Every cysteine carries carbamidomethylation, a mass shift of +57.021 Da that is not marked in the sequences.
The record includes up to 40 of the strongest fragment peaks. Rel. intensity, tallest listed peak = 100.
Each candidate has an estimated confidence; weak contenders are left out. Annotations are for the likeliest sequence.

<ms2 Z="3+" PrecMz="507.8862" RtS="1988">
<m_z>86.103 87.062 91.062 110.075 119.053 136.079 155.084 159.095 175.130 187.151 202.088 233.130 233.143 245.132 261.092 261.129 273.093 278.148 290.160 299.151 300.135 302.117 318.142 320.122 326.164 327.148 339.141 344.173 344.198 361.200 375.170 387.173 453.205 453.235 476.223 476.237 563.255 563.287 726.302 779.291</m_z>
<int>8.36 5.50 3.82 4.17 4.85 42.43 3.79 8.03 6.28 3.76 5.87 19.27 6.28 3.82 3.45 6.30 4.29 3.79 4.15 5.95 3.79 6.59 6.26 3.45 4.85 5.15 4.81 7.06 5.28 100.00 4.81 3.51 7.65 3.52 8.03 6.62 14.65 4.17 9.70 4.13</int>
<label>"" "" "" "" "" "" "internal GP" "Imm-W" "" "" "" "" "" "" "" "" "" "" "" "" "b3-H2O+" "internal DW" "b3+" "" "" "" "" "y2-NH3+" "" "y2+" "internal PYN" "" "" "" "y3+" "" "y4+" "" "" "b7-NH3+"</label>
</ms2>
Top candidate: YGPYNSNYSDWR
Assignment confidence: 0.90
Close rivals: none
Calculated mass: 1520.6321 Da
Precursor mass error: +3.1 ppm
Bond coverage: 4 of 11
Measured neutral mass: 1520.637 Da

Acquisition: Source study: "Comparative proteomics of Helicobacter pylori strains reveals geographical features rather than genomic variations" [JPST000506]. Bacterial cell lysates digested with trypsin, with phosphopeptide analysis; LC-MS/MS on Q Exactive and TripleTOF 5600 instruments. Experimental condition: organism: Helicobacter pylori. The digestion used trypsin.